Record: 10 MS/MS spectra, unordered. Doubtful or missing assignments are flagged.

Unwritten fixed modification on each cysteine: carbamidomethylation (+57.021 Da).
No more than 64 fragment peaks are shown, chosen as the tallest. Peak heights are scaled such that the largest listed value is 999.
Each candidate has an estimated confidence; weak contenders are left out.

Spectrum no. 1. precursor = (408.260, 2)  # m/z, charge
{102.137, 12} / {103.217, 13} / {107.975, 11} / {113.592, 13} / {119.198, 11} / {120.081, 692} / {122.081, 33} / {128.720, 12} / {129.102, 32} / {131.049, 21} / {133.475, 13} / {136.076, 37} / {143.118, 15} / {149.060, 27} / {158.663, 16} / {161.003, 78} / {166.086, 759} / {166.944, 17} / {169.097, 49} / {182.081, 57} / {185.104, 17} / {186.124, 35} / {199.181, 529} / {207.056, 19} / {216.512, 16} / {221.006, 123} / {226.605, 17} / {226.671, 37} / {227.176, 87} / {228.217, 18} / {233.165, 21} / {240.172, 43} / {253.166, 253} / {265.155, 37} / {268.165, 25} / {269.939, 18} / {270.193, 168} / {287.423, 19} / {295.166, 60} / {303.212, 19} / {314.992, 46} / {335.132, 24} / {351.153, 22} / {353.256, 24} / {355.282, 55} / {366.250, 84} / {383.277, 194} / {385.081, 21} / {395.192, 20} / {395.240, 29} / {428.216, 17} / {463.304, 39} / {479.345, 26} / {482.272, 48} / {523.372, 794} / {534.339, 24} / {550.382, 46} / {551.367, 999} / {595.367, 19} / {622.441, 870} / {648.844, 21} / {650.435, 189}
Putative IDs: unidentified

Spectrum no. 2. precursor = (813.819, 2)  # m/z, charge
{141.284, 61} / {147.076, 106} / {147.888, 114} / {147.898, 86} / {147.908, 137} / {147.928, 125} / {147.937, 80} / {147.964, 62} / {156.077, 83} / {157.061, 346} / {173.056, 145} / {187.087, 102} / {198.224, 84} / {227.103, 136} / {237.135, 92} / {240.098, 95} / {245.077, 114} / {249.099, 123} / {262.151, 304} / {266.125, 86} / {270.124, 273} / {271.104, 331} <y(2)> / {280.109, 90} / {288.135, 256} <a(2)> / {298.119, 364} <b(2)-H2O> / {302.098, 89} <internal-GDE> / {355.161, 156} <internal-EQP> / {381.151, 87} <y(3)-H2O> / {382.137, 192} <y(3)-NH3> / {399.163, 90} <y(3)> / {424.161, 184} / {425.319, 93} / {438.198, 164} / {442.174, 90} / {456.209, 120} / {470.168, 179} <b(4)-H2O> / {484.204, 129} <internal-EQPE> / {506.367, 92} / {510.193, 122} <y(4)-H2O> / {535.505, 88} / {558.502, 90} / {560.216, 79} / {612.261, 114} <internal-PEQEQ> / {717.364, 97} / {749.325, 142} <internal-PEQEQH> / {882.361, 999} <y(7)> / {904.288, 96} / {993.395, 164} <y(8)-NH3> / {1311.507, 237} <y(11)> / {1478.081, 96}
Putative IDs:
  EWGDEQPEQEQHD [0.90]

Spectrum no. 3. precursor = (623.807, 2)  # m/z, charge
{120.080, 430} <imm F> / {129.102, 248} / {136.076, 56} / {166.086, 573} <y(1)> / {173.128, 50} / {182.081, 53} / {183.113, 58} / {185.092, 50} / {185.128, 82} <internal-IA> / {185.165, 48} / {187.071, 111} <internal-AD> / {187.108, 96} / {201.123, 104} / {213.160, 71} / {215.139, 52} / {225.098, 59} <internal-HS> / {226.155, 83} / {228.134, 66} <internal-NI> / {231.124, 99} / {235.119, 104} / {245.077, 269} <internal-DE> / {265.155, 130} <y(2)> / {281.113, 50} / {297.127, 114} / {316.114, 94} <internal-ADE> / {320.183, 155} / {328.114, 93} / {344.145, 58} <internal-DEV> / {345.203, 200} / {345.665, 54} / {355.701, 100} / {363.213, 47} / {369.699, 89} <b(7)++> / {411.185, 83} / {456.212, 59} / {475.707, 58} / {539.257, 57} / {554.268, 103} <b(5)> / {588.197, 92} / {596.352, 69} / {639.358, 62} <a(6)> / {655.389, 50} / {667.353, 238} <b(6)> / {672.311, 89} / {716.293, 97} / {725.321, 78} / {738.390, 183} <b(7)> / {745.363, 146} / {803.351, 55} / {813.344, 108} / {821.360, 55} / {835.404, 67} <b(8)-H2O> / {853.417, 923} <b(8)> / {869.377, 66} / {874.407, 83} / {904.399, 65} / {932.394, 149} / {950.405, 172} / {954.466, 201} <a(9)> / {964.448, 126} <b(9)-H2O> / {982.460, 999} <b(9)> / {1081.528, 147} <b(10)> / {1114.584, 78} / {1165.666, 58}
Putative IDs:
  KHSSNIADEVF [0.98]

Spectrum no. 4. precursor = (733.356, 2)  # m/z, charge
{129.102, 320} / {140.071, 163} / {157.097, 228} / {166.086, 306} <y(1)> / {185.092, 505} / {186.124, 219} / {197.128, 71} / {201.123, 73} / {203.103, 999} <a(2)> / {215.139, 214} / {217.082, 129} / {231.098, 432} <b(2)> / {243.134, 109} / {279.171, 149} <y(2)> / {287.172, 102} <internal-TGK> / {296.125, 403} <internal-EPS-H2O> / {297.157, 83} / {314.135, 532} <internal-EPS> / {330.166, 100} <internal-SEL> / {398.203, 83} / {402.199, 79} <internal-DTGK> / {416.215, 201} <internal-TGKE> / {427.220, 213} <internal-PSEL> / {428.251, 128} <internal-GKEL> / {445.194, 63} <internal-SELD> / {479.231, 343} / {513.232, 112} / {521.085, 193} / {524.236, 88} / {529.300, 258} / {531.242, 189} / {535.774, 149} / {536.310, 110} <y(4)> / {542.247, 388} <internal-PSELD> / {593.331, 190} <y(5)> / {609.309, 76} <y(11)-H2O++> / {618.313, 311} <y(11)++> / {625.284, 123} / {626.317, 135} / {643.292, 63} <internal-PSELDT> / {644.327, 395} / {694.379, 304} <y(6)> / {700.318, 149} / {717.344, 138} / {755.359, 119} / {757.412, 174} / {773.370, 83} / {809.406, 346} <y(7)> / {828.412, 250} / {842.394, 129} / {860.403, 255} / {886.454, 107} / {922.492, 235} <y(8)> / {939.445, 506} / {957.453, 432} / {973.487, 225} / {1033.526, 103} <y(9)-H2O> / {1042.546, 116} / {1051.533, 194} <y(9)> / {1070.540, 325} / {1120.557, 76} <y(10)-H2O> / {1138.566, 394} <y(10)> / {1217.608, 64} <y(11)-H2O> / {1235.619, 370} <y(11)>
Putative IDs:
  TEPSELDTGKELF [0.99]

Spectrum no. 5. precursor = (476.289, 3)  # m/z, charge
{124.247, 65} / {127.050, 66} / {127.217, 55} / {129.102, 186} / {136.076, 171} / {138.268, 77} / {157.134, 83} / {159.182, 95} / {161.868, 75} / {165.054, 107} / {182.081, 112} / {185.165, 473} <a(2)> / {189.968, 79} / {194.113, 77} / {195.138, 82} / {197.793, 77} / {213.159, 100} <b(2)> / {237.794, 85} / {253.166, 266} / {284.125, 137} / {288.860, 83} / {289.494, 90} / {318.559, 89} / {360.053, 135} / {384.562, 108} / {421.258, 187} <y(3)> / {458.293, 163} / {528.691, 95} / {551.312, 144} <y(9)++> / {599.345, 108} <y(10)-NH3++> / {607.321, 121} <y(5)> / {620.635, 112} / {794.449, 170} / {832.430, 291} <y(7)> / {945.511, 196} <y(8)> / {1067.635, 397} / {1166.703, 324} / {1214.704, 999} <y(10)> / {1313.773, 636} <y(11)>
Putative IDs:
  IVIRLPQGEVRF [0.98]

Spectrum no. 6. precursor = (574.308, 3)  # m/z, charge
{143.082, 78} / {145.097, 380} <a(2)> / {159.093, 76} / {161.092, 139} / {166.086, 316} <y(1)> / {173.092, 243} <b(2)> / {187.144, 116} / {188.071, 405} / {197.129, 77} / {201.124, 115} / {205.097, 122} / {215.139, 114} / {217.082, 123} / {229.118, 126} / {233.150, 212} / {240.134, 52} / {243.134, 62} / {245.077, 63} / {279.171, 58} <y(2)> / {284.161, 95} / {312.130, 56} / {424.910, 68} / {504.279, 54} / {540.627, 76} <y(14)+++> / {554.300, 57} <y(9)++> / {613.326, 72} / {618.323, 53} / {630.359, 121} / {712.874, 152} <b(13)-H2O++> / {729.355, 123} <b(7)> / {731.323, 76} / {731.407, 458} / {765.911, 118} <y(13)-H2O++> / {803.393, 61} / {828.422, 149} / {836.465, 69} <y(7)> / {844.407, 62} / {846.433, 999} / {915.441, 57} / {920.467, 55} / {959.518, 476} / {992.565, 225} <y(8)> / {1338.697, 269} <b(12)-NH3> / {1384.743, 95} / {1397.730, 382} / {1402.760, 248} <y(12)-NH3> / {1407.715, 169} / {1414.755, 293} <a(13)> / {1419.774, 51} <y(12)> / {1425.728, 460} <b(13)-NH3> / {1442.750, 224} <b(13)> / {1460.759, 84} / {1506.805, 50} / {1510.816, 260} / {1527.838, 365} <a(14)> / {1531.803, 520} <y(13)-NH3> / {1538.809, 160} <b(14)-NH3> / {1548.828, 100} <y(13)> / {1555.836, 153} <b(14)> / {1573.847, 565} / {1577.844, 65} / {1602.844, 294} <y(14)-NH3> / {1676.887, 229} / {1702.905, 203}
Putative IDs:
  TAEGVRDRIRSNSLF [0.95]

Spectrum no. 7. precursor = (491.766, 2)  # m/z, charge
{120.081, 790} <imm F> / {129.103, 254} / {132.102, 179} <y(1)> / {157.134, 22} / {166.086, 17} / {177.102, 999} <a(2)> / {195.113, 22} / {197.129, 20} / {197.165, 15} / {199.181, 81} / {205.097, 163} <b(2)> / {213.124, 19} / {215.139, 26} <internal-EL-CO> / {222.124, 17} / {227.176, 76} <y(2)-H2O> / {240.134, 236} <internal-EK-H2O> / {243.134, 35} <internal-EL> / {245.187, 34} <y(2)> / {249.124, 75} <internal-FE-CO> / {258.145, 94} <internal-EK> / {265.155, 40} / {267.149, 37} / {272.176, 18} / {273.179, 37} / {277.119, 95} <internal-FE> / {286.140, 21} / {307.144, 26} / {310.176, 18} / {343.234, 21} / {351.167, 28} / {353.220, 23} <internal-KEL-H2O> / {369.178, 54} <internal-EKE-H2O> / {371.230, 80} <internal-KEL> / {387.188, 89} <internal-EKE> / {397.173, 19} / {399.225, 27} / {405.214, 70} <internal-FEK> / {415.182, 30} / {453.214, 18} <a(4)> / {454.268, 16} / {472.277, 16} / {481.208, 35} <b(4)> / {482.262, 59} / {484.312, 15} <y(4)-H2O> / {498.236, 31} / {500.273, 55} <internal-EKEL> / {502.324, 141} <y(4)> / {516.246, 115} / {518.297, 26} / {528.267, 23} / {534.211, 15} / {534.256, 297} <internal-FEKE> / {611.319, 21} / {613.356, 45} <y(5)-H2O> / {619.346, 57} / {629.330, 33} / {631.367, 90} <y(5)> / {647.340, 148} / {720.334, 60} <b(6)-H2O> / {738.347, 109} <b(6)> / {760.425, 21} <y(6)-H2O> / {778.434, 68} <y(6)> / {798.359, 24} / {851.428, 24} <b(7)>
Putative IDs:
  GFFEKELL [0.90]

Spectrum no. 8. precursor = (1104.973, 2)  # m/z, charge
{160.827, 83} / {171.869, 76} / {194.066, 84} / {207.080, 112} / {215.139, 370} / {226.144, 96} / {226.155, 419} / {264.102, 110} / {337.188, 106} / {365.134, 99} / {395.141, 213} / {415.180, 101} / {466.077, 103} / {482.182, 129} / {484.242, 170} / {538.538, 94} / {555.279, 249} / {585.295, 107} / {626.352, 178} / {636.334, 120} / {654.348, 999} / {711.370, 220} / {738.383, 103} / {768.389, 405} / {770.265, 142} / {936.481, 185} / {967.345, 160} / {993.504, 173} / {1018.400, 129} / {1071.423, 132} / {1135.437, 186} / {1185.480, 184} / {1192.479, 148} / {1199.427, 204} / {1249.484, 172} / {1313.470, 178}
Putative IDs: not identified

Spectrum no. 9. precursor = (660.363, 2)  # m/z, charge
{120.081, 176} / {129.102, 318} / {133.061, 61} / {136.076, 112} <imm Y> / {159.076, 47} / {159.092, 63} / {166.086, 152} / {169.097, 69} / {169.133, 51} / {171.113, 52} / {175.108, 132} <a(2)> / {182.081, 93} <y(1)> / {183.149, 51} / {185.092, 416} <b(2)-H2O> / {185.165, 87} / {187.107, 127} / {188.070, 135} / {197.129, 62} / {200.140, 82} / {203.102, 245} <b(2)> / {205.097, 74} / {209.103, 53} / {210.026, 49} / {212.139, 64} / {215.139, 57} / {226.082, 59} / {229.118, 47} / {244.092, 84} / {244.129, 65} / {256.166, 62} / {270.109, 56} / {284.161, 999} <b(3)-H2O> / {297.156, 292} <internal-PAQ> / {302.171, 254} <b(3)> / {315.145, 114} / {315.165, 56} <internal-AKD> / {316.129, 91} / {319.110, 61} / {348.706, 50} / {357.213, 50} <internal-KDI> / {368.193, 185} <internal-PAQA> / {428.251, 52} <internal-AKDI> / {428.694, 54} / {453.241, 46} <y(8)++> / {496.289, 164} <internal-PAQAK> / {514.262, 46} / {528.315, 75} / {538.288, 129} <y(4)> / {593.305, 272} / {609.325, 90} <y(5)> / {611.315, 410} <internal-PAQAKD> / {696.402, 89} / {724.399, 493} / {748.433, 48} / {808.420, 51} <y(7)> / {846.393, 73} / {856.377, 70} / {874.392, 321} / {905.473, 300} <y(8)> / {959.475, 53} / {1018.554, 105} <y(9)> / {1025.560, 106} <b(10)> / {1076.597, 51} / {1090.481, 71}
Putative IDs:
  TTVLPAQAKDIY [0.99]

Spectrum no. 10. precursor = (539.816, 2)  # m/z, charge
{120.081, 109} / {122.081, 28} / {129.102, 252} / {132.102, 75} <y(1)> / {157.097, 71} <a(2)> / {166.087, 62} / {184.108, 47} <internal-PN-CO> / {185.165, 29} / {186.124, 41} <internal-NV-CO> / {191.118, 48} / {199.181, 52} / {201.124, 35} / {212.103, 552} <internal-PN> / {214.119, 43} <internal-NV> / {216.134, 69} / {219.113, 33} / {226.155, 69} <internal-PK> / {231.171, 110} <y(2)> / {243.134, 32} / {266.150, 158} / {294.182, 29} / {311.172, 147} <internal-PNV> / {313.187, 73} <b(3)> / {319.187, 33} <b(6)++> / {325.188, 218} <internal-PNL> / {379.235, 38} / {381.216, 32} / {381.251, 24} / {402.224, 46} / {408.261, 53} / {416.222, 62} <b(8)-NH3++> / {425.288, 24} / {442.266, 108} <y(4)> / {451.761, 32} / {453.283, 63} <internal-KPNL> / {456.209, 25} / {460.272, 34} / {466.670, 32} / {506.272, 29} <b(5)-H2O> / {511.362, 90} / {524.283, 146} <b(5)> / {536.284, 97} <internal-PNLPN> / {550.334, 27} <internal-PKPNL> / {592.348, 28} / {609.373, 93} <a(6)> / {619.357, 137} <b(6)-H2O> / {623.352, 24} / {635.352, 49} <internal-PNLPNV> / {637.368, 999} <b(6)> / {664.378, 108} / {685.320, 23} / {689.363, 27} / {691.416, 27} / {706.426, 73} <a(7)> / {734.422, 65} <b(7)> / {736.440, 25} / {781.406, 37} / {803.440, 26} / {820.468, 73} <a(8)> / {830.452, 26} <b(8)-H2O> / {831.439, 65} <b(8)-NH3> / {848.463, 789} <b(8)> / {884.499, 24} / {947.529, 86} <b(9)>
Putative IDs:
  SPKPNLPNVL [0.95]

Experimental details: Organism: Caenorhabditis elegans. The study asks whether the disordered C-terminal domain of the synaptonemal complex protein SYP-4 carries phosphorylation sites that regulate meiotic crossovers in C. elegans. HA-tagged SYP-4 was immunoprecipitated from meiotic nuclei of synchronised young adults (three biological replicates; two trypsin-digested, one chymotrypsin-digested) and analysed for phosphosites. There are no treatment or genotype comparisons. For digestion, chymotrypsin was used.